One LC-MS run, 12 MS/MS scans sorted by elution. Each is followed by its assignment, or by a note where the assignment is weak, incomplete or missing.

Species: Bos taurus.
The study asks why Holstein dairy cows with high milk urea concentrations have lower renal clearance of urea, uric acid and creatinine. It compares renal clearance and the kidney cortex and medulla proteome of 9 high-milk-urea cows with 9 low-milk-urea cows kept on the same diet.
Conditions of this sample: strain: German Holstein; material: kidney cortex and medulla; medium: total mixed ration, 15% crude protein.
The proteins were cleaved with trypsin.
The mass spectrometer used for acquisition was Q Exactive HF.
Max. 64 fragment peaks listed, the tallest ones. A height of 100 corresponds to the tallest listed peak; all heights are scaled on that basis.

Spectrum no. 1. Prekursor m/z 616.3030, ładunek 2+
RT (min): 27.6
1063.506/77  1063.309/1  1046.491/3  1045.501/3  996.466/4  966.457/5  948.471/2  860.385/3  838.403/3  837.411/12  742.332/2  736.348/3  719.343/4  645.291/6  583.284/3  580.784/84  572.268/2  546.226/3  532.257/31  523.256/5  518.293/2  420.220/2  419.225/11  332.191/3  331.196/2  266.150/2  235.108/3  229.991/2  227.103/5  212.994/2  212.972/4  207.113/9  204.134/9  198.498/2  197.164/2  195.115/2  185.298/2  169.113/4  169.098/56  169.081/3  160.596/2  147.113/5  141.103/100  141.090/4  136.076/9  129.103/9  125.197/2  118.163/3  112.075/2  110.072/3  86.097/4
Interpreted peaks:
mz,ion
147.113,y1 +K
204.134,y2 +G
332.191,y3 +Q
419.225,y4 +S
518.293,y5 +V
837.411,y7 +TW(diox)
966.457,y8 +E
1063.506,y9 +P
532.257,y9++
580.784,y10++ +P
169.098,b2 +AP
266.150,b3 +P
129.103,y1-H2O
719.343,y6-NH3
1045.501,y9-H2O
523.256,y9-H2O++
572.268,y10-NH3++
141.103,a2
195.115,int(PP)
227.103,int(PE)
645.291,int(PETW(diox)V)
Sequence: APPETW(diox)VSQGK
Posterior probability: 0.90

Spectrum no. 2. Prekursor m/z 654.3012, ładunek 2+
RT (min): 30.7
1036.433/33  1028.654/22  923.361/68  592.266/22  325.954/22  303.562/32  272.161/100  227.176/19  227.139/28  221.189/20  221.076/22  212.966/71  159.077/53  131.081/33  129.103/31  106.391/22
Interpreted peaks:
mz,ion
221.076,y2 +DS
592.266,y5 +KDQ
923.361,y8 +DDT
1036.433,y9 +L
159.077,b2 +SA
272.161,b3 +L
131.081,a2
227.176,int(LL)
Sequence: SALLDDTKDQDS
Posterior probability: 0.90

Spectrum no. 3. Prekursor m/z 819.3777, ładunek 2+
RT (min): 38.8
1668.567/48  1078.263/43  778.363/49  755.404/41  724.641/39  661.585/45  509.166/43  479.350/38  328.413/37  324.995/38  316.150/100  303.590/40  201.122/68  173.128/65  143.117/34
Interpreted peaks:
mz,ion
778.363,y7
201.122,b2 +SL
316.150,b3 +D
173.128,a2
Sequence: SLDIGNQMNASEETK via the M+1 peak
Posterior probability: 0.60

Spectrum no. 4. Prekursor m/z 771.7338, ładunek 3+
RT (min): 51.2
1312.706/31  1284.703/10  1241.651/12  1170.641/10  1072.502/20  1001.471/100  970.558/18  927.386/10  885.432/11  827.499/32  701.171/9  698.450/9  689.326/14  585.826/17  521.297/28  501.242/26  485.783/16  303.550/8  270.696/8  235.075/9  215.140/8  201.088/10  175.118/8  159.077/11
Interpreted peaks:
mz,ion
175.118,y1 +R
689.326,y8
1001.471,y11 +PSQ
501.242,y11++
1072.502,y12 +A
698.450,b6
827.499,b7 +E
970.558,b8 +E(me)
485.783,b8++
521.297,b9++ +A
1170.641,b10 +E
585.826,b10++
1241.651,b11 +A
1312.706,b12 +A
1284.703,a12
159.077,int(AS)
201.088,int(AE)
215.140,int(LT)
Sequence: RLTTIIEE(me)AEAAPSQGGGASGQR
Posterior probability: 0.40

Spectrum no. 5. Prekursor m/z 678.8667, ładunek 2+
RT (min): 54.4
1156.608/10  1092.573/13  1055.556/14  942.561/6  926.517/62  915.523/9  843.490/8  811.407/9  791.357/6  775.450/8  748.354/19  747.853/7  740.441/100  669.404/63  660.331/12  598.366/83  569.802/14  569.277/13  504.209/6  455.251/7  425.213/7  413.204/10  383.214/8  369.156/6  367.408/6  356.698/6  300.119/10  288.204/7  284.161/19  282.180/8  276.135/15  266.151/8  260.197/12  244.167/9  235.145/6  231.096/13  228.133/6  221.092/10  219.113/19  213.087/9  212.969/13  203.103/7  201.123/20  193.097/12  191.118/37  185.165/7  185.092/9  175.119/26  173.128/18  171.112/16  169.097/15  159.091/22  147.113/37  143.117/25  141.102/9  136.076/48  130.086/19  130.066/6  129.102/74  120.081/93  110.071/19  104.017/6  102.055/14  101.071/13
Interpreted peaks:
mz,ion
175.119,y1 +R
288.204,y2 +L
598.366,y5 +PNV
669.404,y6 +A
740.441,y7 +A
926.517,y8 +W
1055.556,y9 +E
1156.608,y10 +T
201.123,b2 +IS
455.251,y8-NH3++
569.802,y10-H2O++
284.161,b3-H2O
413.204,b4-H2O
173.128,a2
504.209,int(STEW)
102.055,immonium E
159.091,immonium W
Sequence: ISTEWAAPNVLR
Posterior probability: 0.99

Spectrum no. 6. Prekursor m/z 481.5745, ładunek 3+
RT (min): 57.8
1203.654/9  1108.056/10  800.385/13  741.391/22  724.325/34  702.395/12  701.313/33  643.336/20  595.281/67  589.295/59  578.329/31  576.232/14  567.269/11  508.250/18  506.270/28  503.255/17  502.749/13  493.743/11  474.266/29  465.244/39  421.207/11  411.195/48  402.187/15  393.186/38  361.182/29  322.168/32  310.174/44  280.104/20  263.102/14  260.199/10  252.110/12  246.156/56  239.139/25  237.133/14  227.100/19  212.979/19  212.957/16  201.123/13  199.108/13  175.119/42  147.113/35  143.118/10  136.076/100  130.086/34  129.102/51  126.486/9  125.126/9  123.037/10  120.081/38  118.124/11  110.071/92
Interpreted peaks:
mz,ion
147.113,y1 +K
310.174,y2 +Y
701.313,y5 +FDE
800.385,y6 +V
280.104,b2 +(fo)-NH
393.186,b3 +L
506.270,b4 +L
643.336,b5 +H
322.168,b5++
502.749,b8++ +VFD
567.269,b9++ +E
129.102,y1-H2O
130.086,y1-NH3
421.207,y3-H2O
493.743,b8-H2O++
252.110,a2
237.133,int(HV)
263.102,int(FD)
110.071,immonium H
120.081,immonium F
136.076,immonium Y
Sequence: (fo)-NHLLHVFDEYK
Posterior probability: 0.85

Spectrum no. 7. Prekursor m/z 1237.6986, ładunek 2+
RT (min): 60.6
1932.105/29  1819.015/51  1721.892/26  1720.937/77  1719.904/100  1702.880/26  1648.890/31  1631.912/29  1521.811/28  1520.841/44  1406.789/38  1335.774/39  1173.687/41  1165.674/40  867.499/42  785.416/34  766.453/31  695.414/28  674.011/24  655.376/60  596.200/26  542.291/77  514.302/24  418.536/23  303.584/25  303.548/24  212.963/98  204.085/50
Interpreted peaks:
mz,ion
695.414,y6
766.453,y7 +A
867.499,y8 +T
1165.674,y11 +QAV
1335.774,y13 +AV
1406.789,y14 +A
1520.841,y15 +N
1648.890,y16 +Q
1819.015,y18 +VA
1932.105,y19 +I
542.291,b5
655.376,b6 +I
1631.912,y16-NH3
Sequence: ITQQAIVAQNAAVQAVTAHANILK via the M+1 peak
Posterior probability: 0.90

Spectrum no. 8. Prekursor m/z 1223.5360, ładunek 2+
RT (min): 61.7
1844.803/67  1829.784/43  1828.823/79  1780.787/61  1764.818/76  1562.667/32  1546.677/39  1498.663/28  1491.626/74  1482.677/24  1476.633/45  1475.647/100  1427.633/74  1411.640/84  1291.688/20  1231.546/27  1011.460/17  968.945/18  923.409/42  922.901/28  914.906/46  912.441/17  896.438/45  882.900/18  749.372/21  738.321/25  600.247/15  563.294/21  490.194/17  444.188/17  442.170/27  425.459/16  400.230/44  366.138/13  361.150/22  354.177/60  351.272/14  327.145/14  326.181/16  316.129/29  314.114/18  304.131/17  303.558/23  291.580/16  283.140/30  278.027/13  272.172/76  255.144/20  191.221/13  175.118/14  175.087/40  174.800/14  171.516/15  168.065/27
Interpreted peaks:
mz,ion
175.118,y1 +R
272.172,y2 +P
400.230,y3 +Q
563.294,y4 +Y
749.372,y5 +W
896.438,y6 +F
1011.460,y7 +D
1231.546,y9 +GY
1491.626,y11 +PM(diox)
1562.667,y12 +A
1844.803,y16
922.901,y16++
255.144,y2-NH3
327.145,b3-H2O
738.321,b7-H2O
283.140,int(QPG)
354.177,int(PGGAA)
444.188,int(WEQ)
923.409,y16++ iso1
Sequence: GTWEQPGGAAPM(diox)GYDFWYQPR
Posterior probability: 0.85

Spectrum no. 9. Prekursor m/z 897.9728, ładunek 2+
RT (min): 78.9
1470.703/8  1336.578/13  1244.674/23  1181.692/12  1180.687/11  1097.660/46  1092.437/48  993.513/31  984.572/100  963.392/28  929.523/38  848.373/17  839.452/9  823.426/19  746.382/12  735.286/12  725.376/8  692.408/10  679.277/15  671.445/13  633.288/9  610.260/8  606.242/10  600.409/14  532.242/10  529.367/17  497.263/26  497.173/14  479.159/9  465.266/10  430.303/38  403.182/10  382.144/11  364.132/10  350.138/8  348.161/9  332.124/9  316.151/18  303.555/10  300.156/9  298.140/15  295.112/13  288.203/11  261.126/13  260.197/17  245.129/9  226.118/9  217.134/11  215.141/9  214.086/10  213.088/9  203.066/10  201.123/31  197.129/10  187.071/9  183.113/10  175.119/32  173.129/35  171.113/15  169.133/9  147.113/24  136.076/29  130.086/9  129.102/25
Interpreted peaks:
mz,ion
147.113,y1 +K
260.197,y2 +L
430.303,y4 +GL
529.367,y5 +V
600.409,y6 +A
671.445,y7 +A
984.572,y10 +SPE
1097.660,y11 +L
201.123,b2 +SL
316.151,b3 +D
403.182,b4 +S
129.102,y1-H2O
130.086,y1-NH3
1180.687,y12-CH4SO
183.113,b2-H2O
298.140,b3-H2O
532.242,b5-H2O
633.288,b6-CH4SO
679.277,b6-H2O
173.129,a2
171.113,int(AV)
203.066,int(DS)
261.126,int(M(ox)L)
295.112,int(FM(ox))
332.124,int(DSF-H2O)
348.161,int(M(ox)LS)
350.138,int(DSF)
364.132,int(SFM(ox)-H2O)
382.144,int(SFM(ox))
497.173,int(DSFM(ox))
1181.692,y12-CH4SO iso1
Sequence: SLDSFM(ox)LSPEAAVGLLK via the M+1 peak
Posterior probability: 0.99

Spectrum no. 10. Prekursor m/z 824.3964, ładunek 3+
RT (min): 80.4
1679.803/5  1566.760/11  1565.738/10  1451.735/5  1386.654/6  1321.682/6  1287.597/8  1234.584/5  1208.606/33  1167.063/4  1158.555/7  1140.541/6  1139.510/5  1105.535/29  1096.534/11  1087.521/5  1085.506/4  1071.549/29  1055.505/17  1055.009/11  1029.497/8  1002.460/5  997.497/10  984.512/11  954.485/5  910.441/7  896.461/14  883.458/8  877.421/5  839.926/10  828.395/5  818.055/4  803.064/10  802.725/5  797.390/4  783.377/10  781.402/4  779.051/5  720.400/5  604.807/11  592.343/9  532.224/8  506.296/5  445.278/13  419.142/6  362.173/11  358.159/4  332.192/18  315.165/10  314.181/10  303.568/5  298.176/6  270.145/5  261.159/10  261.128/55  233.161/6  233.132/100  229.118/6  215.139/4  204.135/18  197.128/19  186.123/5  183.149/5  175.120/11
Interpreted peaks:
mz,ion
204.135,y2 +GK
332.192,y3 +Q
445.278,y4 +L
592.343,y5 +F
720.400,y6 +Q
883.458,y7 +Y
984.512,y8 +T
1071.549,y9 +S
1208.606,y10 +H
604.807,y10++
1321.682,y11 +I
1565.738,y13 +DE
783.377,y13++
839.926,y14++ +I
896.461,y15++ +L
997.497,y17++ +SD
1055.009,y18++ +D
1105.535,y19++ +T
261.128,b2 +M(ox)L
362.173,b3 +T
186.123,y2-H2O
314.181,y3-H2O
315.165,y3-NH3
1096.534,y19-H2O++
197.128,b2-CH4SO
298.176,b3-CH4SO
1002.460,b9-H2O
233.132,a2
818.055,precursor-H2O+++
215.139,int(LT)
229.118,int(DL)
261.159,int(FL)
358.159,int(IDE)
419.142,int(TDSD)
1055.505,y18++ iso1
Sequence: M(ox)LTDSDLIDEIHSTYQFLQGK via the M+1 peak
Posterior probability: 0.99

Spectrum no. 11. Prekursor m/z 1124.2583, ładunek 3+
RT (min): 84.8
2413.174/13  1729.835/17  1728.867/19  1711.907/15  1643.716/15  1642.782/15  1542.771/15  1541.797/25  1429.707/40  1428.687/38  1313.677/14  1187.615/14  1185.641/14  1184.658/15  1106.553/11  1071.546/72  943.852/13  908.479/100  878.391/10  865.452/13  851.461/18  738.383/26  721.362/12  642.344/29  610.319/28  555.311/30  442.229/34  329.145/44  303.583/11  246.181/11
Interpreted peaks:
mz,ion
246.181,y2 +VK
610.319,y5 +NSY
738.383,y6 +Q
851.461,y7 +I
908.479,y8 +G
1071.546,y9 +Y
1313.677,y11 +EI
1428.687,y12 +D
1541.797,y13 +I
1711.907,y15 +GL
329.145,b3 +NVD
442.229,b4 +L
555.311,b5 +L
642.344,b6 +S
721.362,y6-NH3
Sequence: NVDLLSPLATQLTYEGLIDEIYGIQNSYVK via the M+1 peak
Posterior probability: 0.90

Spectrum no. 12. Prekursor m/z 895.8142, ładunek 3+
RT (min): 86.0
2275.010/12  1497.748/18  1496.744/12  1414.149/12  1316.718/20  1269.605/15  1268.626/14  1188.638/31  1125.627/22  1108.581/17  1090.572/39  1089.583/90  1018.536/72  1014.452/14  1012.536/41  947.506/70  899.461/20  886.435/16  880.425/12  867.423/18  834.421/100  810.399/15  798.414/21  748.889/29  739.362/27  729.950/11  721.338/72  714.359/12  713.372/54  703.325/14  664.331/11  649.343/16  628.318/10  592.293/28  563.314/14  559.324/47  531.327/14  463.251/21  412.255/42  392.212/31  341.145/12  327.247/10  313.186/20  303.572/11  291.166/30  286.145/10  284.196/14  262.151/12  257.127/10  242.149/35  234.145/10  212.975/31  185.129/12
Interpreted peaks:
mz,ion
234.145,y2 +SK
291.166,y3 +G
392.212,y4 +T
463.251,y5 +A
592.293,y6 +E
721.338,y7 +E
834.421,y8 +L
947.506,y9 +L
1018.536,y10 +A
1089.583,y11 +A
1188.638,y12 +V
1316.718,y14 +GA
284.196,b3 +VAL
412.255,b4 +Q
559.324,b5 +F
899.461,b8 +PDQ
1012.536,b9 +L
1125.627,b10 +L
703.325,y7-H2O
531.327,a5
185.129,int(AL)
242.149,int(LQ)
313.186,int(ALQ)
341.145,int(PDQ)
Sequence: VALQFPDQLLGDAGAVAALLEEATGSK via the M+1 peak
Posterior probability: 0.99